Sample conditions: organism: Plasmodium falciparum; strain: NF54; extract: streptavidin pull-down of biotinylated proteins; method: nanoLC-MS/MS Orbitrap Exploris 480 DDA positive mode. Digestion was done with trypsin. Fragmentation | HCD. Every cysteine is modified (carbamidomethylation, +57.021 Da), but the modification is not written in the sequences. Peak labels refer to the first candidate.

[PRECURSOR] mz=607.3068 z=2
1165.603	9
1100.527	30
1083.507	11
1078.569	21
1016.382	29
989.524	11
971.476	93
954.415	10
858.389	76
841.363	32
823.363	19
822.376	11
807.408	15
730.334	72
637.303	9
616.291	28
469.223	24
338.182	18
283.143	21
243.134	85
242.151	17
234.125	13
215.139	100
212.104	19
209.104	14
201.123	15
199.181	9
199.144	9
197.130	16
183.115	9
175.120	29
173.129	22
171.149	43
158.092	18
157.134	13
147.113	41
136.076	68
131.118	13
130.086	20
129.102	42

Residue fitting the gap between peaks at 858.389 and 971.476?
Peak-to-peak difference 113.087; matches leucine or isoleucine (L/I), residue mass 113.084.

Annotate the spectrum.
136.076 immonium Y | 158.092 y1-NH3 | 175.120 y1 | 215.139 a2 | 242.151 internal LQ | 243.134 b2 | 338.182 y2 | 469.223 y3 | 616.291 y4 | 730.334 y5 | 841.363 y6-NH3 | 858.389 y6 | 971.476 y7 | 1100.527 y8

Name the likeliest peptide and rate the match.
LELQNFMYR
Assignment confidence: 0.99
Alternatives: nothing close

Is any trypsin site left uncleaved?
Count: 0.

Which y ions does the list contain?
y1, y2, y3, y4, y5, y6, y7 and y8.

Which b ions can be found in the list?
b2.

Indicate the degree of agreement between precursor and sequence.
From the calculated m/z, 607.3053, an error of +2.4 ppm follows.